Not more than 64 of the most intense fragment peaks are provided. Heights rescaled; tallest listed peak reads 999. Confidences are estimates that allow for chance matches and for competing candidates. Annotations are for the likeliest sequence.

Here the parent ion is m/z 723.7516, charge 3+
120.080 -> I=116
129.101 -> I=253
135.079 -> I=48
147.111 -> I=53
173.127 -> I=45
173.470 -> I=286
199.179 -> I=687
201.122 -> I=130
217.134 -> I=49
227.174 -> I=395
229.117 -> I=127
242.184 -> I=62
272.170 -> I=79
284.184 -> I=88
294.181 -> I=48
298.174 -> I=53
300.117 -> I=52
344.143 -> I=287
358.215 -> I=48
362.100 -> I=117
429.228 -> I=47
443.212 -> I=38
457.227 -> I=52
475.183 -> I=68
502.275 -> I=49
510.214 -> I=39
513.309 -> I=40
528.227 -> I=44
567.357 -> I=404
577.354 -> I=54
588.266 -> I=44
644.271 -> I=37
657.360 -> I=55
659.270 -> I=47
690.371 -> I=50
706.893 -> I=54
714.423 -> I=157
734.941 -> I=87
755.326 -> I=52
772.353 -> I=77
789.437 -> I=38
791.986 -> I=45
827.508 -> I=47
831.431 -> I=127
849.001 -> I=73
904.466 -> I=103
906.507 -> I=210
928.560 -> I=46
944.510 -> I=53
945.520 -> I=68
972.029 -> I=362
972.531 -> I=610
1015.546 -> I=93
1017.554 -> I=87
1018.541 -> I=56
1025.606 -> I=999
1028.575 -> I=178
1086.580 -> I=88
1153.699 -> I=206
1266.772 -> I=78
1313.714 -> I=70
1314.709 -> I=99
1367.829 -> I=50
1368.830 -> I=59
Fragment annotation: 272.17 y2 +PR, 567.36 y5 +PVV, 284.18 y5^2, 714.42 y6 +F, 827.51 y7 +I, 928.56 y8 +T, 1025.61 y9 +P, 513.31 y9^2, 1153.70 y10 +K, 577.35 y10^2, 1266.77 y11 +L, 1367.83 y12 +T, 734.94 y13^2 +T, 849.00 y15^2 +DL, 906.51 y16^2 +D, 972.03 y17^2 +M, 1028.58 y18^2 +L, 227.17 b2 +IL, 358.22 b3 +M, 588.27 b5 +DD, 199.18 a2, 201.12 internal DL-CO, 229.12 internal DL, 242.18 internal LK, 344.14 internal DDL, 362.10 internal MDD, 475.18 internal LMDD, 120.08 immonium F, 972.53 y17^2+i, 1368.83 y12+i
Possible sequences:
1. ILMDDLTTLKPTIFPVVPR: 99%
Monoisotopic mass: 2168.2279 Da | Mass error: +2.3 ppm | Cleavages seen: 15 of 18 | Neutral mass: 2168.233 Da | Residues whose order the peaks leave open: P15-V17, P18-R19

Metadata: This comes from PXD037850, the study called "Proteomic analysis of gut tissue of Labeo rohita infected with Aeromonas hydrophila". The material is from Labeo rohita. Recorded for this sample: material: intestine tissue; treatment: vehicle (PBS injection); time: 48 hours post infection. Protease: trypsin. Setup: Orbitrap Fusion, HCD.